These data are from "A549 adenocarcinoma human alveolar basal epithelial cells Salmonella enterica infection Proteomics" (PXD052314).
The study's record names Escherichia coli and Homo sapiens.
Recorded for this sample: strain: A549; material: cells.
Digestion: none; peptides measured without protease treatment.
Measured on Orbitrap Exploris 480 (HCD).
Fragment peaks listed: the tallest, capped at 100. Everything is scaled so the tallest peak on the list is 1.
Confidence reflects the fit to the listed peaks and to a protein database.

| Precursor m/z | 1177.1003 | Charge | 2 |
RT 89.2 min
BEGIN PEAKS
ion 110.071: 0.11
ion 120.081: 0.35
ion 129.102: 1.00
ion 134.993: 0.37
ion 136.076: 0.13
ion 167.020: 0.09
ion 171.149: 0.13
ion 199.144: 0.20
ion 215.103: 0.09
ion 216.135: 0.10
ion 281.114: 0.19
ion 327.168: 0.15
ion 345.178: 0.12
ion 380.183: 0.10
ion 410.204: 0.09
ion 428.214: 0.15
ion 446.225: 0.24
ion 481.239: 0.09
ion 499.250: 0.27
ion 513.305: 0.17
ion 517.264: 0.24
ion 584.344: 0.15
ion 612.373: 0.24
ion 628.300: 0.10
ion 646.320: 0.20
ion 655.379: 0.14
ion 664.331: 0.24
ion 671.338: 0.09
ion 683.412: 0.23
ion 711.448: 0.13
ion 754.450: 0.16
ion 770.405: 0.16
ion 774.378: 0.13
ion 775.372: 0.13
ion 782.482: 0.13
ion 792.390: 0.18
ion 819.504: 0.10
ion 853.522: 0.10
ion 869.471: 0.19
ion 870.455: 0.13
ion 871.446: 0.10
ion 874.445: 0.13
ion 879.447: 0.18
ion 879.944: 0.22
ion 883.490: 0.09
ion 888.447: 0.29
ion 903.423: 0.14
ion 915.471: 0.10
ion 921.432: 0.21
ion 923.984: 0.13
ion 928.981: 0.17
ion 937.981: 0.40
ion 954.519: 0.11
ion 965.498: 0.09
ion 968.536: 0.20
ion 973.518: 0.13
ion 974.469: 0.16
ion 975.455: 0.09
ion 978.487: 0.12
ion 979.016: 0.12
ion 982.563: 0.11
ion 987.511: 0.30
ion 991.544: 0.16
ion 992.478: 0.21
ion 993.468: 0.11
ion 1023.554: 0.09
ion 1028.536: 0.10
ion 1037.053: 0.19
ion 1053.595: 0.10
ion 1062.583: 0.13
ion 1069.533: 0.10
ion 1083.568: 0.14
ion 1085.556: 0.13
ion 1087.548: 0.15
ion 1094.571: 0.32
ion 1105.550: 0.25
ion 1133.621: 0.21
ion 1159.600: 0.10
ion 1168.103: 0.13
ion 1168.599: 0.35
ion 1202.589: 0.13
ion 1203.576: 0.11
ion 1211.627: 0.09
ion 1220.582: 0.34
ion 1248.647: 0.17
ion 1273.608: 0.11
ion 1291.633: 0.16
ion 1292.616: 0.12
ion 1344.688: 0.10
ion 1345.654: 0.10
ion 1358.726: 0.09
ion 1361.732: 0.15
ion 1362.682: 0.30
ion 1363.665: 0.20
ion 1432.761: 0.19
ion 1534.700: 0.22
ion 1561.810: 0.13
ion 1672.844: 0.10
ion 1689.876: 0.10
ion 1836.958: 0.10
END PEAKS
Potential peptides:
* ESKTAFQEALDAAGDKLVVVDF (prob. 0.99)
Molecular formula: C105H165N25O36 | Calculated monoisotopic mass: 2352.1849 Da | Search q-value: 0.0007
Fragment ions:
- 120.081: immonium F
- 171.149: internal-VV-CO
- 199.144: internal-VV
- 215.103: internal-VD
- 216.135: internal-SK
- 281.114: y2
- 327.168: b3-H2O
- 345.178: b3
- 380.183: y3
- 428.214: b4-H2O
- 446.225: b4
- 499.250: b5-H2O
- 517.264: b5
- 646.320: b12++
- 664.331: b6
- 774.378: b7-H2O
- 775.372: b7-NH3
- 792.390: b7
- 819.504: y7
- 879.447: b17-H2O++
- 879.944: b17-NH3++
- 888.447: b17++
- 903.423: b8-H2O
- 921.432: b8
- 928.981: b18-H2O++
- 937.981: b18++
- 974.469: b9-H2O
- 975.455: b9-NH3
- 979.016: b19-NH3++
- 987.511: b19++
- 991.544: y9
- 992.478: b9
- 1028.536: b20-NH3++
- 1037.053: b20++
- 1062.583: y10
- 1085.556: b21-H2O++
- 1087.548: b10-H2O
- 1094.571: b21++
- 1105.550: b10
- 1133.621: y11
- 1168.103: precursor-H2O++
- 1168.599: precursor-NH3++
- 1202.589: b11-H2O
- 1220.582: b11
- 1248.647: y12
- 1273.608: b12-H2O
- 1291.633: b12
- 1344.688: y13-NH3
- 1361.732: y13
- 1432.761: y14
- 1534.700: b15
- 1561.810: y15
- 1672.844: y16-NH3
- 1689.876: y16
- 1836.958: y17